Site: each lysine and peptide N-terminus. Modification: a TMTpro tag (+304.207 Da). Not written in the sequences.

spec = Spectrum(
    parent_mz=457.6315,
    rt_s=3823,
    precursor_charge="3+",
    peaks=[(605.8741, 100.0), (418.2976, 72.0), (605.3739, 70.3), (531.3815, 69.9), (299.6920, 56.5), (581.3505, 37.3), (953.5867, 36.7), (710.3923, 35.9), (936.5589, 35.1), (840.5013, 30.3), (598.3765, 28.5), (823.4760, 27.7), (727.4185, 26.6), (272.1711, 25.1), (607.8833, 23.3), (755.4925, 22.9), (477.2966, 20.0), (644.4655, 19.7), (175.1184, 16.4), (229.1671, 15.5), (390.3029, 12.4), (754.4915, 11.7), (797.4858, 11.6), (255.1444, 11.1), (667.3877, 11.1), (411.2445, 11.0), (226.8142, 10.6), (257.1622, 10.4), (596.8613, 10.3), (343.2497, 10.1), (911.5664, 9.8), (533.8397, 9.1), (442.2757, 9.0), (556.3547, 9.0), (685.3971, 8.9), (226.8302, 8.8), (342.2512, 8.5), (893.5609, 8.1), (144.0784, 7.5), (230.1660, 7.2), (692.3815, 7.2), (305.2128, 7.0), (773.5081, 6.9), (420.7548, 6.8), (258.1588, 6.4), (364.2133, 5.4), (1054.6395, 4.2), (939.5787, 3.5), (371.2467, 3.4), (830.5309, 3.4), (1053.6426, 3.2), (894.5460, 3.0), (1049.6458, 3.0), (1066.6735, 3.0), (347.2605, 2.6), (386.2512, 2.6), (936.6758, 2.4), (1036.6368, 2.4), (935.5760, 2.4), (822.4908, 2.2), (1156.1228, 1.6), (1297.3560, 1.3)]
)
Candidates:
#1 IIIEGIRPR | firm
Modified residues: only the fixed ones
Chemical formula: C56[13C]7H112N16[15N]2O15
Monoisotopic mass: 1369.8730 Da
Mass error: -0.2 ppm
Share of listed intensity explained: 60%
Bonds covered: 7 of 8
What each peak is: 175.1184 (y1), 255.1444 (y2-NH3), 272.1711 (y2), 299.6920 (y5++), 305.2128 (intact tag), 364.2133 (y6++), 390.3029 (a1), 411.2445 (y3-NH3), 418.2976 (b1), 420.7548 (y7++), 477.2966 (y8++), 531.3815 (b2), 581.3505 (y5-NH3), 598.3765 (y5), 644.4655 (b3), 710.3923 (y6-NH3), 727.4185 (y6), 755.4925 (b4-H2O), 773.5081 (b4), 822.4908 (y7-H2O), 823.4760 (y7-NH3), 830.5309 (b5), 840.5013 (y7), 935.5760 (y8-H2O), 936.5589 (y8-NH3), 953.5867 (y8)

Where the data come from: Peptides were generated by digestion with trypsin. Spectrometer: Orbitrap Fusion Lumos.